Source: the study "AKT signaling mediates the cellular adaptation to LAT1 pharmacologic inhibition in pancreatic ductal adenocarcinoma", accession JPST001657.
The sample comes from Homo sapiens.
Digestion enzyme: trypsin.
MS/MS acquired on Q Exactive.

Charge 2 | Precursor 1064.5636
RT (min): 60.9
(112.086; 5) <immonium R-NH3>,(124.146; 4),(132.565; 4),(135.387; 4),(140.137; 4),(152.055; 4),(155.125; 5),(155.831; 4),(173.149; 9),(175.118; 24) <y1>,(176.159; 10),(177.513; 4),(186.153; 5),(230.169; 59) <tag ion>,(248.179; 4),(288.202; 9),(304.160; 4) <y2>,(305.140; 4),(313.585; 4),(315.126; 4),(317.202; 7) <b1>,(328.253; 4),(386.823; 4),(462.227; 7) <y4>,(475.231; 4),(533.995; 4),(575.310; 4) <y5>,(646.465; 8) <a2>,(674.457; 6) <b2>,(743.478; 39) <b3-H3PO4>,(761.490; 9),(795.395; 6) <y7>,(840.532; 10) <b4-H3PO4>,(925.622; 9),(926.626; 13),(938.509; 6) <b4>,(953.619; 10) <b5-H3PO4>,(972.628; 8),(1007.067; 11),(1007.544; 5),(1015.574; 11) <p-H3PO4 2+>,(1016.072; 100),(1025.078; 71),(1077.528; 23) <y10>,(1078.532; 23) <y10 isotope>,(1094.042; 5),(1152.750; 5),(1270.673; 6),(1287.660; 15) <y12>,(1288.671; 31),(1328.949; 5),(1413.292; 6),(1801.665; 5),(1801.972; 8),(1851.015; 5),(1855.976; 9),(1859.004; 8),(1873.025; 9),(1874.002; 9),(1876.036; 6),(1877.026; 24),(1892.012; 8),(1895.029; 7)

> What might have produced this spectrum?
[TMT6plex]-SK[TMT6plex]S[Phospho]PIPGQGYLGTER (confident)

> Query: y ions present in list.
y1, y2, y4, y5, y7, y10 and y12.

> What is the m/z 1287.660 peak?
The ion observed at m/z 1287.660 is y12. It represents the last 12 residues (PIPGQGYLGTER), charge 1+.

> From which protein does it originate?
Nuclear receptor corepressor 1 (NCOR1, O75376), residues 2335 to 2349.

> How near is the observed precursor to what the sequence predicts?
The calculated m/z is 1064.5638, so the error is -0.2 ppm.